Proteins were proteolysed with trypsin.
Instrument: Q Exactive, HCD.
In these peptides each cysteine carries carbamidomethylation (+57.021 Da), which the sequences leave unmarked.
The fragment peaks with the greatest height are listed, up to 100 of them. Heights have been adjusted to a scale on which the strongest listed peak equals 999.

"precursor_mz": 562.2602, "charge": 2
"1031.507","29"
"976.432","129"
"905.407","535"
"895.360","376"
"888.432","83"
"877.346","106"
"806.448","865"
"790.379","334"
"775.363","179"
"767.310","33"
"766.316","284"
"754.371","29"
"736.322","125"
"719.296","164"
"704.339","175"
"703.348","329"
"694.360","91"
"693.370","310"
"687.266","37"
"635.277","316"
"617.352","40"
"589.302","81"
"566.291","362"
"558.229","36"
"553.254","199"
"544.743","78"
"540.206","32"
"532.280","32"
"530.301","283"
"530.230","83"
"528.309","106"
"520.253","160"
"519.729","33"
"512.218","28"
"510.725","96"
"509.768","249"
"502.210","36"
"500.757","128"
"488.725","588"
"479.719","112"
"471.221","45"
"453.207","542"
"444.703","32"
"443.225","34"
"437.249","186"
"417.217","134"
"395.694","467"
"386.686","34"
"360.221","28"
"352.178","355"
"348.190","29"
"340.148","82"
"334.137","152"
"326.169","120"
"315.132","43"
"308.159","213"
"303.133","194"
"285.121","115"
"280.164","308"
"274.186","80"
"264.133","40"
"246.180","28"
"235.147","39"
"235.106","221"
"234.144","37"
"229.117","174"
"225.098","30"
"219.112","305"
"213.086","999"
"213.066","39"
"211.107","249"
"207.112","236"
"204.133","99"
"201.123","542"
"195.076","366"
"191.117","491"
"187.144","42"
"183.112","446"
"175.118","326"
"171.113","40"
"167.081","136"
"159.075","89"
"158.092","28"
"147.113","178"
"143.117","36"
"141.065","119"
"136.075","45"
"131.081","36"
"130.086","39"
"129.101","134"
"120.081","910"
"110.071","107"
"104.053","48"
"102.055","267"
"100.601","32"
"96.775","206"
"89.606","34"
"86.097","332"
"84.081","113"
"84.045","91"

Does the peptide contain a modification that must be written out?
No modification to report.

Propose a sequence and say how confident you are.
FADSHEYVR
Certainty: 0.99

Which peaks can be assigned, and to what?
84.045: immonium E-H2O, 102.055: immonium E, 110.071: immonium H, 120.081: immonium F, 136.075: immonium Y, 158.092: y1-NH3+, 175.118: y1+, 191.117: a2+, 219.112: b2+, 274.186: y2+, 334.137: b3+, 352.178: y5++, 386.686: y6-H2O++, 395.694: y6++, 437.249: y3+, 453.207: y7++, 479.719: y8-H2O++, 488.725: y8++, 530.230: a5+, 553.254: p-H2O++, 558.229: b5+, 566.291: y4+, 687.266: b6+, 703.348: y5+, 790.379: y6+, 905.407: y7+

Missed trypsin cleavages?
It has none.

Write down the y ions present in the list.
y1, y2, y3, y4, y5, y6, y7 and y8.

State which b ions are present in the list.
b2, b3, b5 and b6.

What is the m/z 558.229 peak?
The ion b5+ accounts for m/z 558.229: the first 5 residues (FADSH), charge 1+.